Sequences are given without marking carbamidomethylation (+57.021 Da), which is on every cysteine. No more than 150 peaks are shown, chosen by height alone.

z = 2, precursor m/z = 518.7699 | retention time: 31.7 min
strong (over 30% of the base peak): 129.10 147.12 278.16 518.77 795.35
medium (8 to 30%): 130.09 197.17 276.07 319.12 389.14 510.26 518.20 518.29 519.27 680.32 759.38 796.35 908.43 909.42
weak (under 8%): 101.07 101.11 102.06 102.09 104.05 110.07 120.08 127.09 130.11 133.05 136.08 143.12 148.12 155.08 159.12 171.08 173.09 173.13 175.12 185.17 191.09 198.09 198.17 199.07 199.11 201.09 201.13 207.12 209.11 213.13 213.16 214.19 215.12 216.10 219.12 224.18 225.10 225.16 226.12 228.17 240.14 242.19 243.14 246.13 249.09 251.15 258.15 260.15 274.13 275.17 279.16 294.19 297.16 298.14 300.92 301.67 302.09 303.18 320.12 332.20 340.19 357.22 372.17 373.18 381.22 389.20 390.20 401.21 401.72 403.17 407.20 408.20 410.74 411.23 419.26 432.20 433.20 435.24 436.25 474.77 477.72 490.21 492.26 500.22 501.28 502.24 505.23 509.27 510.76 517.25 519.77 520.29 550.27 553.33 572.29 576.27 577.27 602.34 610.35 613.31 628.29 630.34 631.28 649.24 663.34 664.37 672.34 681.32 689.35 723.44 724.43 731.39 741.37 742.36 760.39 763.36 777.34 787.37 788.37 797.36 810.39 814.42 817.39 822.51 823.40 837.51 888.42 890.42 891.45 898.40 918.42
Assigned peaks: y1 +K at 147.12 | y2 +M at 278.16 | y3 +E at 407.20 | y5 +CI at 680.32 | y6 +D at 795.35 | y7 +I at 908.43 | b2 +KI at 242.19 | b3 +D at 357.22 | b5 +CI at 630.34 | b6 +E at 759.38 | b7 +M at 890.42 | y1-H2O at 129.10 | y1-NH3 at 130.09 | y2-H2O at 260.15 | y6-H2O at 777.34 | b2-H2O at 224.18 | b2-NH3 at 225.16 | b3-NH3 at 340.19 | b4-NH3 at 500.22 | b5-NH3 at 613.31 | b6-H2O at 741.37 | b6-NH3 at 742.36 | a1 at 101.11 | a2 at 214.19 | a5 at 602.34 | a6 at 731.39 | parent-NH3++ at 510.26 | parent++ at 518.77 | int CIE at 403.17 | int IDCI at 502.24 | int DCIE at 518.20 | immonium E at 102.06 | immonium M at 104.05 | immonium C(cam) at 133.05 | y1-H2O 13C at 130.11 | y1 13C at 148.12 | y2 13C at 279.16 | y3 13C at 408.20 | parent-NH3++ 13C at 510.76 | parent++ 13C at 519.27 | parent++ 13C2 at 519.77 | y5 13C at 681.32 | b6 13C at 760.39 | y6 13C at 796.35 | y6 13C2 at 797.36
Leading candidate: KIDCIEMK [99%]
Modifications: only the fixed ones | Molecular formula: C43H77N11O14S2 | Cleavages seen: 6 of 7 | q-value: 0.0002 | Observed mass: 1035.525 Da | Order not fixed by the main ion series: C4-I5

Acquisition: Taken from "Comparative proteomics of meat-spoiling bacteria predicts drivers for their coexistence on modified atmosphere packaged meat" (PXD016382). Sample conditions: material: bacterial cells; medium: meat simulation medium; time: exponential growth phase. The enzyme used for digestion was trypsin. Acquisition: HCD on Q Exactive HF-X.